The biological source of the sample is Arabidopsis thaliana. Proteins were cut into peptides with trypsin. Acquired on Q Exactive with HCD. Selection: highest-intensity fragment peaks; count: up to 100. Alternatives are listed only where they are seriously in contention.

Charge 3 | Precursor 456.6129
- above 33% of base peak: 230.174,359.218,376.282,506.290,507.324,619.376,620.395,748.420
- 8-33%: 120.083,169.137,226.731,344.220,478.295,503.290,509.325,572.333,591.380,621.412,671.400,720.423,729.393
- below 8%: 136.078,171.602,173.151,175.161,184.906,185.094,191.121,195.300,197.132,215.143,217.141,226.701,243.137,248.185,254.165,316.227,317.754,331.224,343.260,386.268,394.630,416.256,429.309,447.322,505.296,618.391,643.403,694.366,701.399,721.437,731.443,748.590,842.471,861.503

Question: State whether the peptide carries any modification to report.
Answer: Yes. The peptide carries the following: a TMT 6/10/11-plex tag on the N-terminus and a TMT 6/10/11-plex tag on K7.

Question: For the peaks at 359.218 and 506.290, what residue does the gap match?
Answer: Spacing 147.072 -> phenylalanine (F), residue mass 147.068.

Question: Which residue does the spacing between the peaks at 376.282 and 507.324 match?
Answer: They sit 131.042 apart, and that matches methionine (M) (residue mass 131.040).

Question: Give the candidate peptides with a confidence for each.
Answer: [TMT6plex]-EFIELMK[TMT6plex] (99%)

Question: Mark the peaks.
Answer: {"imm(F)": 120.083, "IE-CO internal": 215.143, "tag ion": 230.174, "IE internal": 243.137, "y2^2": 254.165, "a1": 331.224, "b1": 359.218, "y1": 376.282, "a2": 478.295, "FIEL internal": 503.290, "b2": 506.290, "y2": 507.324, "a3": 591.380, "b3": 619.376, "a4": 720.423, "a4+i": 721.437, "y4-H2O": 731.443, "b4": 748.420, "b5": 861.503}

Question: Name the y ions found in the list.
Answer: y1 and y2.

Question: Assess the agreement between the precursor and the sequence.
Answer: The deviation from the calculated m/z of 456.6051 is +17.0 ppm.

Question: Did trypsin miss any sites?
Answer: Missed cleavages: none.

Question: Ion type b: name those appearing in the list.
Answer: b1, b2, b3, b4 and b5.